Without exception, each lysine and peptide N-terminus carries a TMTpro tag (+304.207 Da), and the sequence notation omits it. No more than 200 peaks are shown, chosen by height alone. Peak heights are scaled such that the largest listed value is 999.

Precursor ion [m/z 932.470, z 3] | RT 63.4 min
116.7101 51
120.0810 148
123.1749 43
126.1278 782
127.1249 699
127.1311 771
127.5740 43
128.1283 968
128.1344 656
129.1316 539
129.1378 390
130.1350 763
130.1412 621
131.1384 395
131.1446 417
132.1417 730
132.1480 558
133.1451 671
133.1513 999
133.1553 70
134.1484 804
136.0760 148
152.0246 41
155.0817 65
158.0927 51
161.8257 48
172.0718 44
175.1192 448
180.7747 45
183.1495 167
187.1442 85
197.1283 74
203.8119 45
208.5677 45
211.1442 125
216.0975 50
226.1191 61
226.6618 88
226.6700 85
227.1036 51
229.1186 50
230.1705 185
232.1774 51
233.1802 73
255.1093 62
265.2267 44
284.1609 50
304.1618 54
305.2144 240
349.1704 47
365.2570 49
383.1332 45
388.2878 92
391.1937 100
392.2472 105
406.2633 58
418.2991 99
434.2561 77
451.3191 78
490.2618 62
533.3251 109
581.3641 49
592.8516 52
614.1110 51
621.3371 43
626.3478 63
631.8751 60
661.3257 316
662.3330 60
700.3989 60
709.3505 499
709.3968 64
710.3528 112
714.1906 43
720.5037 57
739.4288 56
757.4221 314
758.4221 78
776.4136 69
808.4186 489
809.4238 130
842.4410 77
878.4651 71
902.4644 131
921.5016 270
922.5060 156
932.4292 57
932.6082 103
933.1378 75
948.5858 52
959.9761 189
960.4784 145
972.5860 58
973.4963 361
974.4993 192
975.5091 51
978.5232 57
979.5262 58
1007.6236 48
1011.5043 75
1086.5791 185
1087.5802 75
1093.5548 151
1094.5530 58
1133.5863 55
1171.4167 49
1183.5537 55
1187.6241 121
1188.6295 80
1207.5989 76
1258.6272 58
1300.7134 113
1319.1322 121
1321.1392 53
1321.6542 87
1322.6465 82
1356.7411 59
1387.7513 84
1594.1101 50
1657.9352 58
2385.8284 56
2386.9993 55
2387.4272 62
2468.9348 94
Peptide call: SMADVLGDGGNSSLTISEGPIVSER, 99%
PTMs: only the fixed ones | Molecular formula: C110[13C]7H196N30[15N]2O44S | Theoretical neutral mass: 2794.3979 Da | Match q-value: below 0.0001
Matched peaks: y1 (175.1192), y2 (304.1618), y3 (391.1937), y4 (490.2618), y6 (700.3989), y7 (757.4221), y9 (973.4963), y10 (1086.5791), y11 (1187.6241), y12 (1300.7134), y13 (1387.7513), b1 (392.2472), b4 (709.3505), b5 (808.4186), b6 (921.5016), b7 (978.5232), b8 (1093.5548), b10 (1207.5989), y1-NH3 (158.0927), whole tag (305.2144), reporter (126.1278), reporter (127.1249), reporter (127.1311), reporter (128.1283), reporter (128.1344), reporter (129.1316), reporter (129.1378), reporter (130.1350), reporter (130.1412), reporter (131.1384), reporter (131.1446), reporter (132.1417), reporter (132.1480), reporter (133.1451), reporter (133.1513), reporter (133.1553), reporter (134.1484), b4 M+1 (710.3528), y7 M+1 (758.4221), b5 M+1 (809.4238), b6 M+1 (922.5060), y9 M+1 (974.4993), y9 M+2 (975.5091), b7 M+1 (979.5262), y10 M+1 (1087.5802), b8 M+1 (1094.5530), y11 M+1 (1188.6295)

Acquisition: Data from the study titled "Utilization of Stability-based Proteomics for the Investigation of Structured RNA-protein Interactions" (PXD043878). Species of origin: Homo sapiens. Digestion: trypsin. Instrument = Orbitrap Exploris 480; fragmentation = HCD.